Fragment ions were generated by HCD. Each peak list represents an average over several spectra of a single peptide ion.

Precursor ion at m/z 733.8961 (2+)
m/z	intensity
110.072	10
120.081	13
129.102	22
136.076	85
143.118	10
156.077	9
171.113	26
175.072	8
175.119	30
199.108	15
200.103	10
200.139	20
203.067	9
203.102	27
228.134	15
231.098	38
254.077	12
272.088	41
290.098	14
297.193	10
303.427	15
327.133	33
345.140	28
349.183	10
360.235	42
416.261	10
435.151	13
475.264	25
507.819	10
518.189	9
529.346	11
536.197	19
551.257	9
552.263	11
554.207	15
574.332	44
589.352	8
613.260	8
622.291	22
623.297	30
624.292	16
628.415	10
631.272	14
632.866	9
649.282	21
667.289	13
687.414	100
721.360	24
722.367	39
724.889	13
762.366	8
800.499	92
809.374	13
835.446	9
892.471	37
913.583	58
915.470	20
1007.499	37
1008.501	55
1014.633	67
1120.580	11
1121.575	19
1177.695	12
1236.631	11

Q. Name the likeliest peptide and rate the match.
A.
  DSSYTLILVDGKR (prob. 99%)

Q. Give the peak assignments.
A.
136.076	imm Y
175.072	a2
175.119	y1
203.067	b2
272.088	b3-H2O
290.098	b3
360.235	y3
435.151	b4-H2O
475.264	y4
507.819	y9²⁺
536.197	b5-H2O
554.207	b5
574.332	y5
589.352	y10²⁺
632.866	y11²⁺
649.282	b6-H2O
667.289	b6
687.414	y6
724.889	precursor-H2O²⁺
762.366	b7-H2O
800.499	y7
913.583	y8
1014.633	y9
1177.695	y10

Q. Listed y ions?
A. y1, y3, y4, y5, y6, y7, y8, y9, y10 and y11.